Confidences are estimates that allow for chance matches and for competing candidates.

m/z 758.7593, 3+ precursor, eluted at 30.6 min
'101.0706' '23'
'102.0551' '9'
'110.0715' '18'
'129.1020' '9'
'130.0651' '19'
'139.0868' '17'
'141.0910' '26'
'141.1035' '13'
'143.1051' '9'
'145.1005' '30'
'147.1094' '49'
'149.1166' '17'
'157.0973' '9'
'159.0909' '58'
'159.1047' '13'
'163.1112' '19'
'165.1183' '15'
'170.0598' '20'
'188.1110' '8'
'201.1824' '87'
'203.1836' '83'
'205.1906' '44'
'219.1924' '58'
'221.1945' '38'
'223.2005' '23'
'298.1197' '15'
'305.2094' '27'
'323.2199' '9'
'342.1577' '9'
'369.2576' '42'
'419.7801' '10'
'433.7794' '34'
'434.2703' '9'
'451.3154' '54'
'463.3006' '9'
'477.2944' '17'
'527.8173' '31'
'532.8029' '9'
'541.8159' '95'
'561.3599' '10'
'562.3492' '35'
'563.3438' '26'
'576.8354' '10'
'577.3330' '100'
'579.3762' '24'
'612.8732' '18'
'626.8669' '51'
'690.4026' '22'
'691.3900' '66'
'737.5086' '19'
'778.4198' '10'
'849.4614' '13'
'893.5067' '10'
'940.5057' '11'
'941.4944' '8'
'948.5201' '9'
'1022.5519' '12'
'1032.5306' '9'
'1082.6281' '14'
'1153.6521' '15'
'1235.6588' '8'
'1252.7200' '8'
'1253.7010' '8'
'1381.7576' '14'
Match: (itraq8)-K(itraq8)ESEAVEWQQK(itraq8)
Conf.: firm, 99%
Chemical formula: C80[13C]21H164N25[15N]3O30 | Precursor error: -9.8 ppm | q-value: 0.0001 | From protein: Moesin (MSN, A0A452EEE2) | Organism: Capra hircus | Order not fixed by the main ion series: W8-Q9
Annotation: 101.0706 [imm Q]; 102.0551 [imm E]; 159.0909 [imm W]; 305.2094 [intact tag]; 369.2576 [b1 2+]; 433.7794 [b2 2+]; 451.3154 [y1]; 477.2944 [b3 2+]; 541.8159 [b4 2+]; 561.3599 [y2-H2O]; 562.3492 [y2-NH3]; 577.3330 [b5 2+]; 579.3762 [y2]; 626.8669 [b6 2+]; 690.4026 [y3-NH3]; 691.3900 [b7 2+]; 737.5086 [b1]; 893.5067 [y4]; 1022.5519 [y5]; 1082.6281 [b4]; 1153.6521 [b5]; 1252.7200 [b6]; 1381.7576 [b7]

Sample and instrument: Sample organism: Capra hircus. The peptides result from digestion with trypsin. Acquisition was done on Q Exactive HF.